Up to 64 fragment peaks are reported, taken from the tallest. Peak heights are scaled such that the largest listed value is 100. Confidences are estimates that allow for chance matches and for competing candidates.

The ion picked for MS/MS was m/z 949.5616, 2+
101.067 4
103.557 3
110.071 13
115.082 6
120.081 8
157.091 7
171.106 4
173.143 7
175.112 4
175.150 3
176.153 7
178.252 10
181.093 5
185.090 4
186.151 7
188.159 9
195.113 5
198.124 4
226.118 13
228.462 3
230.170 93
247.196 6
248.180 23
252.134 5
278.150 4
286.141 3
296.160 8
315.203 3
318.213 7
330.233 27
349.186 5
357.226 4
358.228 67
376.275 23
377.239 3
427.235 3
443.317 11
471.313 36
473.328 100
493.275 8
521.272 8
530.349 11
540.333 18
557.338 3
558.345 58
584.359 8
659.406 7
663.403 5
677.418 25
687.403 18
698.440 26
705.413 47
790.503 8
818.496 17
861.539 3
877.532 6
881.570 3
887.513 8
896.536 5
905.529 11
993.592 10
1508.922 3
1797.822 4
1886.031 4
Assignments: 376.275 is y1; 473.328 is y2; 698.440 is y4; 896.536 is y6; 993.592 is y7; 358.228 is b1; 471.313 is b2; 558.345 is b3; 705.413 is b4; 818.496 is b5; 905.529 is b6; 584.359 is y3-NH3; 540.333 is b3-H2O; 687.403 is b4-H2O; 887.513 is b6-H2O; 330.233 is a1; 443.317 is a2; 530.349 is a3; 677.418 is a4; 790.503 is a5; 877.532 is a6; 195.113 is int. PP; 198.124 is int. PQ-CO; 226.118 is int. PQ; 278.150 is int. PPT-H2O; 296.160 is int. PPT; 521.272 is int. PPTPQ; 120.081 is imm(F); 230.170 is cleaved tag
Peptide call: [TMT6plex]-QLSFISPPTPQPK[TMT6plex]
Confidence in the match: 0.99
PTMs: a TMT 6/10/11-plex tag on the N-terminus and a TMT 6/10/11-plex tag on K13 | Theoretical neutral mass: 1897.1079 Da | Precursor mass error: +0.4 ppm | Matched intensity: 77% | Bond coverage: 10 of 12 | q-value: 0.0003

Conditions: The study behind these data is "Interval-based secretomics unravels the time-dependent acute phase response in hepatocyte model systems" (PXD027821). Derived from Homo sapiens. Sample details: material: secretome (cell culture supernatant). The digesting enzyme was trypsin. Instrument | Q Exactive.